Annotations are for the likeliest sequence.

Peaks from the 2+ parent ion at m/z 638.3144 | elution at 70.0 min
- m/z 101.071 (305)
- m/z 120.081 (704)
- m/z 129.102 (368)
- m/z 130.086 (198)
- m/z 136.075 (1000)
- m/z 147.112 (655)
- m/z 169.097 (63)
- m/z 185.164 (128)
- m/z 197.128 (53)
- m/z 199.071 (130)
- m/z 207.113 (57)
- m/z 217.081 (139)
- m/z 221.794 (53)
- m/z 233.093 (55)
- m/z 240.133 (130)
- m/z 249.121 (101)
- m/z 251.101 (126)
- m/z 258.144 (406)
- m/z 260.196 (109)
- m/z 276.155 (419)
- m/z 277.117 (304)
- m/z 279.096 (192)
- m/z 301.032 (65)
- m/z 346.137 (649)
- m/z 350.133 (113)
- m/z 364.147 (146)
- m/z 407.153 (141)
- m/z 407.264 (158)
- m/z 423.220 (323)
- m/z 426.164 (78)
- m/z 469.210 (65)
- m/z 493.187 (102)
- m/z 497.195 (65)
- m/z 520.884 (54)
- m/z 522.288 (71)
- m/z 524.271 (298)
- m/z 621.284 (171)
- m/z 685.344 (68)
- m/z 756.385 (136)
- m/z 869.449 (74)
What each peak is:
147.112 y1
260.196 y2
407.264 y3
522.288 y4
685.344 y5
756.385 y6
279.096 b2
407.153 b3
129.102 y1-H2O
130.086 y1-NH3
251.101 a2
350.133 internal AYD
426.164 internal YDF
101.071 Imm-Q
120.081 Imm-F
136.075 Imm-Y
Sequence: YDQLAYDFIK (secure, 99%)
PTMs: none
Theoretical neutral mass: 1274.6183 Da
Precursor mass error: -3.2 ppm
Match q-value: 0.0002
Source protein: Cytochrome ubiquinol oxidase subunit I (NITMOv2_3643, A0A0K2GGF2)
Residues: 128-137
Species: Nitrospira moscoviensis
Observed mass: 1274.614 Da
Order not fixed by the main ion series: Y1-D2

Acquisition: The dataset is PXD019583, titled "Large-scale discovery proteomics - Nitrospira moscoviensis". Sample source (organism): Nitrospira moscoviensis. The sample: run type: fraction series; strain: M-1; genome: NZ_CP011801.1; material: cells; medium: NOB mineral salts medium with nitrite; setting: membrane bioreactor, steady state; extract: soluble protein fraction, high pH reversed-phase fractionated; fraction: high pH fraction 3. Protease used: trypsin. Run on Q Exactive.